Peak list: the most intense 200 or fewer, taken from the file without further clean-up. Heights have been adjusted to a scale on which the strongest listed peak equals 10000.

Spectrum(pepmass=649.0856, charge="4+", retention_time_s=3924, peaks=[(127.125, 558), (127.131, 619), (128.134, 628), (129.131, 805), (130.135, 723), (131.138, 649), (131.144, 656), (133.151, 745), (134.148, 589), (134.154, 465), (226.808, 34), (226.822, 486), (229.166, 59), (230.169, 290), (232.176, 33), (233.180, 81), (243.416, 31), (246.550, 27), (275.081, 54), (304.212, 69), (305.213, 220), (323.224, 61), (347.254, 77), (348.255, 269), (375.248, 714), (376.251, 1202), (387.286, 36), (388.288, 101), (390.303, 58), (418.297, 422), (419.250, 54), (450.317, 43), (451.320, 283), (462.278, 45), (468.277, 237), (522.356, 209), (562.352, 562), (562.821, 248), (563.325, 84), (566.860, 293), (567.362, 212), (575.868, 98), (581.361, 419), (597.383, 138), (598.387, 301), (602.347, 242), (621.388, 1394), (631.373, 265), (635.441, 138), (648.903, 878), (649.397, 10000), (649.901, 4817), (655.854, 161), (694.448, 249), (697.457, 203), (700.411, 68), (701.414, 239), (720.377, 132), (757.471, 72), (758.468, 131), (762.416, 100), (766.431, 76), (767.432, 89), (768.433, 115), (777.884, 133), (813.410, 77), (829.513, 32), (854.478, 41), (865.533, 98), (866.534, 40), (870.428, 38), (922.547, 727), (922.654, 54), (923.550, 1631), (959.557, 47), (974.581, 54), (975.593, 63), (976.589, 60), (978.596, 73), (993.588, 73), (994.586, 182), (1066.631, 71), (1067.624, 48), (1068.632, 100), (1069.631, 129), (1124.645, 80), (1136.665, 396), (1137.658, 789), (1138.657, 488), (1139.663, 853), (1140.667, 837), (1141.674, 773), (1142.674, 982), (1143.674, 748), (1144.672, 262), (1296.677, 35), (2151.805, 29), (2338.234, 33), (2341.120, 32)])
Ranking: {"[TMTpro]-YLLC[Carbamidomethyl]NADEGEPGTFK[TMTpro]DR": 0.90}
Mods: a TMTpro tag on the N-terminus, carbamidomethylation on C4 and a TMTpro tag on K15
Molecular formula: C101[13C]14H179N25[15N]4O36S
Error: -0.2 ppm
Cleavages seen: 9 of 16
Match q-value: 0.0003
From protein: NADH-quinone oxidoreductase subunit F (nuoF, Q6MIR7)
Location: 76-92
Neutral mass: 2592.313 Da
Peak labels:
127.125 reporter
127.131 reporter
128.134 reporter
129.131 reporter
130.135 reporter
131.138 reporter
131.144 reporter
133.151 reporter
134.148 reporter
134.154 reporter
305.213 cleaved tag
468.277 b1+
562.821 y7++
563.325 y7++ isotope
581.361 b2+
655.854 y9++
694.448 b3+
720.377 y10++
777.884 y11++
813.410 y12++
854.478 b4+
870.428 y13++
1124.645 y7+

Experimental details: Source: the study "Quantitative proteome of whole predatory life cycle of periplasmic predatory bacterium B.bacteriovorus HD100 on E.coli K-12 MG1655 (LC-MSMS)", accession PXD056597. organism=Bdellovibrio bacteriovorus HD100. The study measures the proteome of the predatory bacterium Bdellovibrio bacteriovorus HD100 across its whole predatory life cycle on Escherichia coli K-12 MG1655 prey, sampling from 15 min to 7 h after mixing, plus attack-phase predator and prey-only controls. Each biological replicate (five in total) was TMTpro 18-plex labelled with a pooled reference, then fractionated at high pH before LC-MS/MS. The sample: strain: HD100 and K-12 MG1655; material: cell pellet; genotype: wild type; medium: Ca/HEPES buffer. Peptides were generated by digestion with trypsin. Mass spectrometer used: Orbitrap Fusion Lumos.